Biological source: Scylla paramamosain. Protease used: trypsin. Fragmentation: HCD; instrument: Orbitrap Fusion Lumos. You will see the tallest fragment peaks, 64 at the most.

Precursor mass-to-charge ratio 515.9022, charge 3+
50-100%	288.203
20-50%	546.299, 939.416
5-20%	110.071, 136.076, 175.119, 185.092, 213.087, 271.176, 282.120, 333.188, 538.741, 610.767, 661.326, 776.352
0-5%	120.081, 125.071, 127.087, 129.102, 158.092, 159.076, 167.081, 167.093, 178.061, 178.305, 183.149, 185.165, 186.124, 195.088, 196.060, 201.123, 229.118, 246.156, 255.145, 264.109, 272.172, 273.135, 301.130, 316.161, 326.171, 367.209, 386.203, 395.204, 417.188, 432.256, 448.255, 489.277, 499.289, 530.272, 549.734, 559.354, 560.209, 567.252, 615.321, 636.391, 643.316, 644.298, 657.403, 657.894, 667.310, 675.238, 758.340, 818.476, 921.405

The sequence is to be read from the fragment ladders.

For the precursor at m/z 515.9022 in charge state 3+, the neutral mass is 1544.685 Da.

y series from the C-terminal end, starting value H2O + H+ (19.018):
y1 175.119: +156.101 = R
y2 246.156: +71.037 = A
y3 333.188: +87.032 = S
y4 432.256: +99.068 = V
y5 489.277: +57.021 = G
y6 546.299: +57.022 = G
y7 661.326: +115.027 = D
y8 776.352: +115.026 = D
y9 939.416: +163.064 = Y
MH+ - last y ion: 606.28 = an unresolved gap

b ladder, read from the N-terminal end, beginning with a proton (1.007):
b2 213.087: +212.080 = maybe D + P; order not shown
b3 326.171: +113.084 = L/I

The complement of y 939.416 lies 281.11 from b 326.171: an unresolved gap

Putting the steps together: [212.080 Da]L[281.11 Da]YDDGGVSAR. This is not a full sequence. L is written for L/I.

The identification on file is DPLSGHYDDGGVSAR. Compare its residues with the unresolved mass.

DP accounts for the 212.080 gap (calc. 212.080).
SGH accounts for the 281.11 gap (calc. 281.112).
Peptide mass: 1544.686 Da (calculated).

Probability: 99%
Annotation:
  110.071 imm H
  136.076 imm Y
  158.092 y_1-NH3+
  159.076 SA internal
  167.093 GH-CO internal
  175.119 y_1+
  185.092 a_2+
  195.088 GH internal
  201.123 LS internal
  213.087 b_2+
  246.156 y_2+
  264.109 SGH-H2O internal
  273.135 HY-CO internal
  282.120 SGH internal
  301.130 HY internal
  316.161 y_3-NH3+
  326.171 b_3+
  333.188 y_3+
  395.204 LSGH internal
  432.256 y_4+
  489.277 y_5+
  538.741 y_10++
  546.299 y_6+
  567.252 y_11++
  610.767 y_12++
  643.316 y_7-H2O+
  644.298 y_7-NH3+
  661.326 y_7+
  667.310 y_13++
  758.340 y_8-H2O+
  776.352 y_8+
  921.405 y_9-H2O+
  939.416 y_9+